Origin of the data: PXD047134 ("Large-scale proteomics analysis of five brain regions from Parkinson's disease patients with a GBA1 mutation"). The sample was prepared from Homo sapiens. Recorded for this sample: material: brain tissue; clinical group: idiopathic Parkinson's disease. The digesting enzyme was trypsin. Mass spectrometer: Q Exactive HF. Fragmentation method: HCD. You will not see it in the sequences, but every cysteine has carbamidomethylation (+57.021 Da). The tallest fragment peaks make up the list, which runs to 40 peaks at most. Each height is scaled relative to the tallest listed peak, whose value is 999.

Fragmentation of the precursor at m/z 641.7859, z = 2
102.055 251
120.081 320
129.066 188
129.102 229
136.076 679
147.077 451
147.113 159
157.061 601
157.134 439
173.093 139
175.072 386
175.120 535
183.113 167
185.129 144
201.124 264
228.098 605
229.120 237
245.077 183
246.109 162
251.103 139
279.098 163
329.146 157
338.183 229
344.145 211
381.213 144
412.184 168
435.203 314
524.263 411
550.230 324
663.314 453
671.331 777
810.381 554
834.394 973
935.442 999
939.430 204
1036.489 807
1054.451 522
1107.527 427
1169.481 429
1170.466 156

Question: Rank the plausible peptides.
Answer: LDDEFLDMER
Estimated confidence: 99%

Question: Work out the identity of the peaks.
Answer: 810.381 [y6], 175.120 [y1], 1054.451 [y8], 663.314 [y5], 1169.481 [y9], 550.230 [y4], 120.081 [imm F], 435.203 [y3], 201.124 [a2], 102.055 [imm E], 229.120 [b2], 344.145 [b3], 939.430 [y7]
Another precursor seems to contribute: SSATTYFWYR (2+), giving 175.072 [b2], 246.109 [b3], 338.183 [y2], 524.263 [y3], 671.331 [y4], 834.394 [y5], 935.442 [y6], 1036.489 [y7], 1107.527 [y8]